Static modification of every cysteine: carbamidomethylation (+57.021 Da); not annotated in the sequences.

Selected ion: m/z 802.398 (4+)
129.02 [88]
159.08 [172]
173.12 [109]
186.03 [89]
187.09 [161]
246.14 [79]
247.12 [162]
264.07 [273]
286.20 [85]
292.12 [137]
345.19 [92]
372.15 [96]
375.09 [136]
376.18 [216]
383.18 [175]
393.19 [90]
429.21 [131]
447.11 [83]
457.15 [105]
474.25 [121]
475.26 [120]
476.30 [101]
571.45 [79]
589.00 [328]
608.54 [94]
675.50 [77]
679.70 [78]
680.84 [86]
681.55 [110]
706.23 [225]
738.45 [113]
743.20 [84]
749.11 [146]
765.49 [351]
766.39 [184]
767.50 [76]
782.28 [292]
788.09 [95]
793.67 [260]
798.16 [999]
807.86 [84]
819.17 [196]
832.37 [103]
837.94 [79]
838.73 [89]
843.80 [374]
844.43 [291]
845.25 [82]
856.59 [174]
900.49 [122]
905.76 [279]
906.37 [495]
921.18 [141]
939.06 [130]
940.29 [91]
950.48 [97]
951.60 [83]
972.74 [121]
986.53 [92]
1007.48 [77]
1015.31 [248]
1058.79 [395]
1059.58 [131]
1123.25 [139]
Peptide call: QYTVWGQVESGMEHVDALPKGEPPRNPGK (confidence 0.99)
Formula: C141H216N40O44S; Theoretical neutral mass: 3205.5615 Da; Bond coverage: 15 of 28; Measured neutral mass: 3205.563 Da; Order taken from the database: Q1-Y2, V4-W5, G6-Q7, D16-L18, P19-E22, R25-K29
Fragment ions:
prec-H2O(4+): 798.16
y20(2+): 1058.79
y24(3+): 843.80
y7: 765.49
y11(2+): 589.00
y22(3+): 782.28
a2: 264.07
y19(2+): 1015.31
y20(3+): 706.23
b3-NH3: 376.18
y7 M+1: 766.39
y7(2+): 383.18
y16(2+): 856.59
immonium W: 159.08
y2-NH3: 187.09
y17(2+): 921.18
y21(2+): 1123.25
b2: 292.12
b3-H2O: 375.09
y26(3+): 939.06
b4-H2O: 474.25
y27(3+): 972.74
y14(2+): 738.45
b17-H2O(2+): 950.48
y15(2+): 788.09
y18(2+): 986.53
b3: 393.19
y2-H2O: 186.03
y1-H2O: 129.02
y5(2+): 286.20
b14-H2O(2+): 807.86
y24-H2O(3+): 837.94

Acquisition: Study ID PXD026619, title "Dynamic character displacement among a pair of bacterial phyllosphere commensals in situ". Species listed for the study: Rhizobium sp. Leaf68 and Sphingomonas sp. Leaf257. The peptides come from proteins digested with trypsin. Spectra were recorded on Orbitrap Fusion using HCD fragmentation. Expect fragment mass errors of up to 0.5 m/z.